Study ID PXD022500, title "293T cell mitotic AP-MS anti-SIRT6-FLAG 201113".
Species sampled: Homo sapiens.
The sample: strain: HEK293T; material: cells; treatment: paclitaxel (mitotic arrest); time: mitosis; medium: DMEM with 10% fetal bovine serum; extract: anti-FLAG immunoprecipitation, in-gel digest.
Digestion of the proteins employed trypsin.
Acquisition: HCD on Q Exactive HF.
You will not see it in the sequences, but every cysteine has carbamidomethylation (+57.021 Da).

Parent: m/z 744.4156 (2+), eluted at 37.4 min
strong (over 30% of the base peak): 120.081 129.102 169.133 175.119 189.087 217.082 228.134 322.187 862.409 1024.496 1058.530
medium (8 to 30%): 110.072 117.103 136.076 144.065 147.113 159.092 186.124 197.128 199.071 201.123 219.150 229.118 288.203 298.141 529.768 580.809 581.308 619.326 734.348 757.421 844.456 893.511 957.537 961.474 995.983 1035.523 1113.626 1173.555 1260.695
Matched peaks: 175.119 y1, 757.421 y6, 844.456 y7, 957.537 y8, 1113.626 y10, 1260.695 y11, 228.134 b2, 120.081 imm. F
Best hit: VQFGVLSPDELKR
Probability correct: 99%
Modifications: none | Theoretical neutral mass: 1486.8144 Da | Precursor error: +1.5 ppm | Matched intensity: 21% | Cleavages seen: 6 of 12 | Stretches of unproven order: V1-Q2, G4-V5, P8-K12